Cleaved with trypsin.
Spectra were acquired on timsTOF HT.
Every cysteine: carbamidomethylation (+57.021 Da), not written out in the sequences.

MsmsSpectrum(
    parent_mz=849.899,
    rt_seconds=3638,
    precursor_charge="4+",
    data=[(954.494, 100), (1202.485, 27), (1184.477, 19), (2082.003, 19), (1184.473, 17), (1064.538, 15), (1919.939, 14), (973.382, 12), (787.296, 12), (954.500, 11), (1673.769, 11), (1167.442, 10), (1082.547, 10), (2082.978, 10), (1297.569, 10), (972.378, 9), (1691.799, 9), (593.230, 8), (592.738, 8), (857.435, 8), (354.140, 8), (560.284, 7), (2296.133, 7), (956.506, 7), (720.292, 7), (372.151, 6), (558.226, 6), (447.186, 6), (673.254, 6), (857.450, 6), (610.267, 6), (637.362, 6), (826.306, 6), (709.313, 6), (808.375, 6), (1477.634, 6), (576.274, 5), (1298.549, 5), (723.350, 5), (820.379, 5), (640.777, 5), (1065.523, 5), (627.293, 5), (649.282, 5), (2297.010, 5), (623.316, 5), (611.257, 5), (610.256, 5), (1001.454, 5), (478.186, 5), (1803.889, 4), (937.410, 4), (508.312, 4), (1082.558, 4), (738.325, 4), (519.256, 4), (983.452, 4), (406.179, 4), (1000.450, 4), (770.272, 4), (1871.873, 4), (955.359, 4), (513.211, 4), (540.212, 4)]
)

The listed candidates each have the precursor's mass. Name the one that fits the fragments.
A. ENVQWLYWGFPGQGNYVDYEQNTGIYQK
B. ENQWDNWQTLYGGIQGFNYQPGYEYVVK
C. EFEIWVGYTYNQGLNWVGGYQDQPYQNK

B - ENQWDNWQTLYGGIQGFNYQPGYEYVVK. Matched b and y ions by option: 0 for A, 15 for B and 2 for C.

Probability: 99%
Peak labels:
b3-H2O: 354.140
b3: 372.151
int(PGYE): 447.186
y4: 508.312
b4-H2O: 540.212
b4: 558.226
y10^2: 623.316
y5: 637.362
b5: 673.254
b6-NH3: 770.272
b6: 787.296
y7: 857.435
y8: 954.494
b7-H2O: 955.359
b7: 973.382
y9-H2O: 1064.538
y9-NH3: 1065.523
y9: 1082.547
b9-H2O: 1184.477
b9: 1202.485
b10-H2O: 1297.569
b10-NH3: 1298.549
y14-H2O: 1673.769
y14: 1691.799
y18: 2082.003
y20: 2296.133
b19-H2O: 2297.010